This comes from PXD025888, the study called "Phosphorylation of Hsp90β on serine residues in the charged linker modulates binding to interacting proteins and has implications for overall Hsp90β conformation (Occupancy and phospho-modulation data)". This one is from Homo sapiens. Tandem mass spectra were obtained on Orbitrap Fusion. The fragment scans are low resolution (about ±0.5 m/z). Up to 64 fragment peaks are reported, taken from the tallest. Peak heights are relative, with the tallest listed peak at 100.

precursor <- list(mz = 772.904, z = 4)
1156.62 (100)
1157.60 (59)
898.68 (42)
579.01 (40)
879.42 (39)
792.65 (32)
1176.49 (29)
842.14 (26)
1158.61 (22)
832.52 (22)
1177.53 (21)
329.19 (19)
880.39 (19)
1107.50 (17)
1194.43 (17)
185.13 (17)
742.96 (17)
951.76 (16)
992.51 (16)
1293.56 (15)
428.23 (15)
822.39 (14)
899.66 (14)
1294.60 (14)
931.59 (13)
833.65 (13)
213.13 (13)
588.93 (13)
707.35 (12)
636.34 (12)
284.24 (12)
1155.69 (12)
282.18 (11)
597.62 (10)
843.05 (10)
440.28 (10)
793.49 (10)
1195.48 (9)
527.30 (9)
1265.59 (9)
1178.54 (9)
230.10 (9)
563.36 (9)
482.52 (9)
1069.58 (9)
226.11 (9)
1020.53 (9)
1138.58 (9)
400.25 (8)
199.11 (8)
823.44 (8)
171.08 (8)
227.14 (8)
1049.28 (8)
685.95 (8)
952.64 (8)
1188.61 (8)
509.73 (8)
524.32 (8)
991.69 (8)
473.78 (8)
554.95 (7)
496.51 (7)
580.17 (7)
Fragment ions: y(2)+ +EK(+8.01) at 284.24 | y(4)+ +R(+10.01)L at 563.36 | y(7)+ +GPD at 832.52 | y(8)+ +V at 931.59 | y(10)+ +PQ at 1156.62 | y(10)++ at 579.01 | y(13)++ +DNV at 742.96 | y(14)++ +V at 792.65 | y(15)++ +V at 842.14 | y(16)++ +I at 898.68 | y(18)++ +SV at 991.69 | y(19)++ +D at 1049.28 | b(2)+ +DR(+10.01) at 282.18 | b(5)+ +PQE at 636.34 | b(6)+ +A at 707.35 | b(7)+ +D at 822.39 | b(8)+ +G at 879.42 | b(8)++ at 440.28 | b(9)+ +I at 992.51 | b(10)+ +D at 1107.50 | b(11)+ +S at 1194.43 | b(12)+ +V at 1293.56 | b(11)-H2O+ at 1176.49 | a(12)+ at 1265.59 | b(7)+ isotope at 823.44 | y(7)+ isotope at 833.65 | b(8)+ isotope at 880.39 | b(11)+ isotope at 1195.48 | b(12)+ isotope at 1294.60
Possible identities:
1. DR(+10.01)PQEADGIDSVIVVDNVPQVGPDR(+10.01)LEK(+8.01) (confidence 99%)
Formula: C112[13C]18H214N28[15N]10O47
Calculated mass: 3087.5831 Da
Intensity explained: 58%
Bonds covered: 17 of 27
Source protein: Eukaryotic translation initiation factor 3 subunit B (EIF3B, P55884)
Order not shown by the fragments: D1-R2, P3-E5, D16-V18, P19-Q20, G22-D24, R25-L26, E27-K28